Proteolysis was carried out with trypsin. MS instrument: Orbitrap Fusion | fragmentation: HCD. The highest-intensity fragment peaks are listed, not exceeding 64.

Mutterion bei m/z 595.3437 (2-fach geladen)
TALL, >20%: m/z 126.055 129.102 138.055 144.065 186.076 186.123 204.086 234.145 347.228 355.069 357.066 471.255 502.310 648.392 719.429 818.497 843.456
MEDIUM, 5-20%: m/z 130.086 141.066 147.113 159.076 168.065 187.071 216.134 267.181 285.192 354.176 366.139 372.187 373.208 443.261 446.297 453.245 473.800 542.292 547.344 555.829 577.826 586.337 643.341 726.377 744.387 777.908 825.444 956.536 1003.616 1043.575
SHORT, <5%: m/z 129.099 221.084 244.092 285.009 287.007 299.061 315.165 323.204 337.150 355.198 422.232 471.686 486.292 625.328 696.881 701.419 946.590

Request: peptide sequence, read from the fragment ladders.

The precursor ion at m/z 595.3437 carries charge 2+, so its neutral mass is 1188.673 Da.

Start at 19.018 (water plus a proton) and follow the y series from the C-terminus:
y1 147.113: +128.095 = K
y2 234.145: +87.032 = S
y3 347.228: +113.083 = L/I
y4 446.297: +99.069 = V
y5 547.344: +101.047 = T
y6 648.392: +101.048 = T
y7 719.429: +71.037 = A
y8 818.497: +99.068 = V
y9 946.590: +128.093 = K
y10 1003.616: +57.026 = G
Remaining mass between the last y ion and MH+: 186.06 = a gap (could be W, or A + D, or E + G, in either order)

b series | from N-terminus | start H+ (1.007):
b(n) 187.071: +186.064 = a gap (could be W, or A + D, or E + G, in either order)
b(n) 244.092: +57.021 = G
b(n) 372.187: +128.095 = K
b(n) 471.255: +99.068 = V
b(n) 542.292: +71.037 = A
b(n) 643.341: +101.049 = T
b(n) 744.387: +101.046 = T
b(n) 843.456: +99.069 = V
b(n) 956.536: +113.080 = L/I
b(n) 1043.575: +87.039 = S
Remaining mass between the last b ion and MH+ - H2O: 128.09 = K

Putting the steps together: (186.064 Da)GKVATTVLSK. This is not a full sequence. L is written for L/I.

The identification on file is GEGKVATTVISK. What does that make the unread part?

186.064 Da is GE, whose residues add up to 186.064.
The whole peptide comes to 1188.671 Da, against 1188.673 measured.

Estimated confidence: 0.99
Assigned peaks: 129.102 y(1)-H2O | 130.086 y(1)-NH3 | 147.113 y(1) | 159.076 a(2) | 186.123 internal GK | 187.071 b(2) | 216.134 y(2)-H2O | 234.145 y(2) | 244.092 b(3) | 285.192 internal GKV | 315.165 internal EGK | 347.228 y(3) | 354.176 b(4)-H2O | 372.187 b(4) | 373.208 internal VATT | 422.232 b(9)++ | 443.261 a(5) | 446.297 y(4) | 453.245 b(5)-H2O | 471.255 b(5) | 473.800 y(9)++ | 502.310 y(10)++ | 542.292 b(6) | 547.344 y(5) | 586.337 precursor-H2O++ | 625.328 b(7)-H2O | 643.341 b(7) | 648.392 y(6) | 701.419 y(7)-H2O | 719.429 y(7) | 726.377 b(8)-H2O | 744.387 b(8) | 818.497 y(8) | 825.444 b(9)-H2O | 843.456 b(9) | 946.590 y(9) | 956.536 b(10) | 1003.616 y(10) | 1043.575 b(11)